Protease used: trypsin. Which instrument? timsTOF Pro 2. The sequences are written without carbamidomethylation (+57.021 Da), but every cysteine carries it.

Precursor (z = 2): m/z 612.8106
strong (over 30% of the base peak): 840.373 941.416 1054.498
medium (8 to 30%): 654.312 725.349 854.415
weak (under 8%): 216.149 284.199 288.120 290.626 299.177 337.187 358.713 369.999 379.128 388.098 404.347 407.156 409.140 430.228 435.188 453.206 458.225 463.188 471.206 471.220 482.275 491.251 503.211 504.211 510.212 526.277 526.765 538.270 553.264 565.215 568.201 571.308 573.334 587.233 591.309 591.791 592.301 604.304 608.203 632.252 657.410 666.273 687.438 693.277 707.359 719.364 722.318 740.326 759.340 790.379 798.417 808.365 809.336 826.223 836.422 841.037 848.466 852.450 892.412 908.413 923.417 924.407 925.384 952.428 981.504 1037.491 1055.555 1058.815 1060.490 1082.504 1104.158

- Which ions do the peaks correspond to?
  553.26,y4
654.31,y5 +T
725.35,y6 +A
840.37,y7 +D
941.42,y8 +T
471.22,y8^2
1054.50,y9 +I
284.20,b3 +GII
571.31,b6 +TDA
923.42,y8-H2O
924.41,y8-NH3
1037.49,y9-NH3
1060.49,b10-H2O
604.30,p-NH3^2
288.12,internal TDA
407.16,internal NYE

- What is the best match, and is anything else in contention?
  GIITDATNYEK
Estimated probability: 99%

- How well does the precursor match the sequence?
  The theoretical value, m/z 612.8090, yields a relative error of +2.7 ppm.

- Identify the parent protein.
  4-coumarate--CoA ligase-like 1 (4CLL1, Q9LQ12), residues 128 to 138; number of other genes with the same peptide: 1.

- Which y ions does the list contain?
  y4, y5, y6, y7, y8 and y9.

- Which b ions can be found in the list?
  b3 and b6.